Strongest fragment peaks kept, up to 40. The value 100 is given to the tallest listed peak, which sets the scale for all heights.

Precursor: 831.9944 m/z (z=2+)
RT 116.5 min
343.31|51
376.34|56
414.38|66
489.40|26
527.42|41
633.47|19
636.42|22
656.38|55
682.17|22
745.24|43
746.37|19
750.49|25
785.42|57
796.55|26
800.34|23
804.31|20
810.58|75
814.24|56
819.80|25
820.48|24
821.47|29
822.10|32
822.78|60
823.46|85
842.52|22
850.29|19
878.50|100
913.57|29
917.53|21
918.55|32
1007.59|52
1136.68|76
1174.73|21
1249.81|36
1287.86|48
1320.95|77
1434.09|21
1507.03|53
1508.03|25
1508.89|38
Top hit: [+229.1629]-IAIEQ[+0.9840]GANFIK[+229.1629], 0.99
Molecular formula: C71[13C]8H129N15[15N]2O21; Calculated mass: 1661.9758 Da; Error: -0.9 ppm; Explained intensity: 60%; Backbone bonds with an ion: 10 of 10; Taxon: Paratrimastix pyriformis
Labelled peaks:
y1	376.34
y2	489.40
y3	636.42
y4	750.49
y5	821.47
y6	878.50
y7	1007.59
y8	1136.68
y9	1249.81
y10	1320.95
b1	343.31
b2	414.38
b3	527.42
b4	656.38
b5	785.42
b6	842.52
b7	913.57
b9	1174.73
b10	1287.86
precursor-H2O²⁺	823.46

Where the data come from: The sample material stems from Paratrimastix pyriformis. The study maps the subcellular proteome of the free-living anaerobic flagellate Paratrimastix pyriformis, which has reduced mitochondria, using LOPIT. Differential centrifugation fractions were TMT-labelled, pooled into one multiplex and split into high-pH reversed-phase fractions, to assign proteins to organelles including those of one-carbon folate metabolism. Protease: trypsin. Fragmentation was carried out by CID, with Orbitrap Fusion as the instrument. Fragments were measured at unit resolution, so match them within 0.5 m/z.